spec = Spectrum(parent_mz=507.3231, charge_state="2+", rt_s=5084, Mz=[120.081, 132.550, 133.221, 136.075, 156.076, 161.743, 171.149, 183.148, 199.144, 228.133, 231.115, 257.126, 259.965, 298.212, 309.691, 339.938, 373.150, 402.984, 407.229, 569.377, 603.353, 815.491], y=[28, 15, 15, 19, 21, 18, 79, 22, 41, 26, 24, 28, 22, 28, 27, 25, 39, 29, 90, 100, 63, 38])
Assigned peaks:
407.229: y3+
603.353: y5+
199.144: b2+
298.212: b3+
171.149: a2+
136.075: imm Y
ID: VVVIPVPYK
Est. probability: 98%
Modifications: none; Chemical formula: C51H84N10O11; Theoretical neutral mass: 1012.6321 Da; Matched intensity: 40%

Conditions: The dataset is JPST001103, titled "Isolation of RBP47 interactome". The specimen is from Arabidopsis thaliana. Experimental condition: material: leaf; extract: anti-GFP immunoprecipitate, on-bead tryptic digest. The digestion used trypsin. Instrument for these spectra: LTQ Orbitrap.